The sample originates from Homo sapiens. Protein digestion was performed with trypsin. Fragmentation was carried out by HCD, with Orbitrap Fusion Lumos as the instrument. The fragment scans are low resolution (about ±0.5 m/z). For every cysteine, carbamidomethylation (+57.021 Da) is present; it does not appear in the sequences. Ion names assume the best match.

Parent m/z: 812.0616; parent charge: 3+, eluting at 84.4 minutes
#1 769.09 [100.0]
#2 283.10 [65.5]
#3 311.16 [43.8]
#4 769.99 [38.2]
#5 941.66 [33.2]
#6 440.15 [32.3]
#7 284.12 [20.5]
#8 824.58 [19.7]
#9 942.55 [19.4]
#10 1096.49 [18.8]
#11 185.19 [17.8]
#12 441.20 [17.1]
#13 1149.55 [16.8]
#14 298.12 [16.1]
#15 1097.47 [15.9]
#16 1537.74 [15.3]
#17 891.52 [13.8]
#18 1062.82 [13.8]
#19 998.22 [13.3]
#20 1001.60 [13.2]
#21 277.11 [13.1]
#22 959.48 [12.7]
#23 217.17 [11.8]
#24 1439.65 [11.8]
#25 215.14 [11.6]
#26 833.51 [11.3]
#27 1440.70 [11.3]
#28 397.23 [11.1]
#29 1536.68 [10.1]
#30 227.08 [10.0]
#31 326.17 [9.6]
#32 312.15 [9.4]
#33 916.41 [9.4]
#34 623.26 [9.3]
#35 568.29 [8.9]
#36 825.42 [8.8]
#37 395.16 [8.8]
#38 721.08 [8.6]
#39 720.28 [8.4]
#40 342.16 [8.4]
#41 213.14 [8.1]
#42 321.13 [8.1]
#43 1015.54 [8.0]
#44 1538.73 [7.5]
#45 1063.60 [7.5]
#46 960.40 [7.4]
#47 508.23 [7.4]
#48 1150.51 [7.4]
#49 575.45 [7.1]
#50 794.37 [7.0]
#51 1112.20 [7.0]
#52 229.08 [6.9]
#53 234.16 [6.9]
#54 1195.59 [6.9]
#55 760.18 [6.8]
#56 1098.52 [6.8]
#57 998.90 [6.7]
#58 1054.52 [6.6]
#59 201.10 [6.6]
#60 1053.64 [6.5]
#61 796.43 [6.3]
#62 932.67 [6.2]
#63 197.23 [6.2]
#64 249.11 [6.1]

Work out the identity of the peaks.
* 234.16 = y2
* 321.13 = y3
* 342.16 = y6++
* 796.43 = y7
* 959.48 = y8
* 1096.49 = y9
* 1195.59 = y10
* 1439.65 = y12
* 720.28 = y12++
* 1536.68 = y13
* 769.09 = y13++
* 833.51 = y14++
* 941.66 = y16++
* 998.22 = y17++
* 1062.82 = y18++
* 311.16 = b2
* 440.15 = b3
* 277.11 = b4++
* 217.17 = y2-NH3
* 824.58 = y14-H2O++
* 1053.64 = y18-H2O++
* 283.10 = a2
* 960.40 = y8 M+1
* 1097.47 = y9 M+1
* 1440.70 = y12 M+1

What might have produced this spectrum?
YFEITDEPPFVHYLNTFSSK (99%)

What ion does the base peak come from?
m/z 769.09 = y13++; the last 13 residues (PPFVHYLNTFSSK), charge 2+.

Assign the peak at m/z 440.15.
The peak at m/z 440.15 is assigned to b3, which represents the first 3 residues (YFE), charge 1+.

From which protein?
Coronin-6 (CORO6, Q6QEF8), residues 293 to 312.

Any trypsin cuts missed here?
No, none.